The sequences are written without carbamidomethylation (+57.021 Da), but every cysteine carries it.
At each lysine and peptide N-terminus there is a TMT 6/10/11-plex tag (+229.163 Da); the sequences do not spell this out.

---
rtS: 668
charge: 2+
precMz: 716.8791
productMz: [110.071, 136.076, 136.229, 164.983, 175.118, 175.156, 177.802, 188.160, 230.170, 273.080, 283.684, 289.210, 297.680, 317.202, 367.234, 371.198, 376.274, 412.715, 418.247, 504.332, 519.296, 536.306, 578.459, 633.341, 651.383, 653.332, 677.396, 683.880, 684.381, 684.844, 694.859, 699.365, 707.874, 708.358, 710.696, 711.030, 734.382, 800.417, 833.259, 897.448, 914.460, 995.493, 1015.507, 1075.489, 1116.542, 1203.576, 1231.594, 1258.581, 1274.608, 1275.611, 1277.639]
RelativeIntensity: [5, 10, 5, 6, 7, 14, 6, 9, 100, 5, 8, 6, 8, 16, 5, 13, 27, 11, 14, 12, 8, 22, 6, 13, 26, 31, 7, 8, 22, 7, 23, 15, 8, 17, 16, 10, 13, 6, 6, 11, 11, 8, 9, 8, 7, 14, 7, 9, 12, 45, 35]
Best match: STTNTYCK (prob. 99%)
Backbone bonds with an ion: 7 of 7 | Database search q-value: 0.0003 | From protein: Adhesion G-protein coupled receptor G6 (ADGRG6, F1P1B2) | Observed mass: 1431.744 Da | Order not fixed by the main ion series: none
Assignments: y1+ = 376.274, y2+ = 536.306, y3+ = 699.365, y4+ = 800.417, y5+ = 914.460, y6+ = 1015.507, y7+ = 1116.542, b1+ = 317.202, b2+ = 418.247, b3+ = 519.296, b4+ = 633.341, b5+ = 734.382, b6+ = 897.448, a1+ = 289.210, parent-H2O++ = 707.874, parent-NH3++ = 708.358, immonium Y = 136.076, cleaved tag = 230.170

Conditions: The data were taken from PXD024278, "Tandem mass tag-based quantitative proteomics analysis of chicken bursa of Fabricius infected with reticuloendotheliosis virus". This sample is of Gallus gallus origin. Recorded for this sample: strain: specific-pathogen-free chicken; material: bursa of Fabricius; fraction: 5. Digestion protease: trypsin. Mass spectrometer: Q Exactive Plus. Fragmentation method: HCD.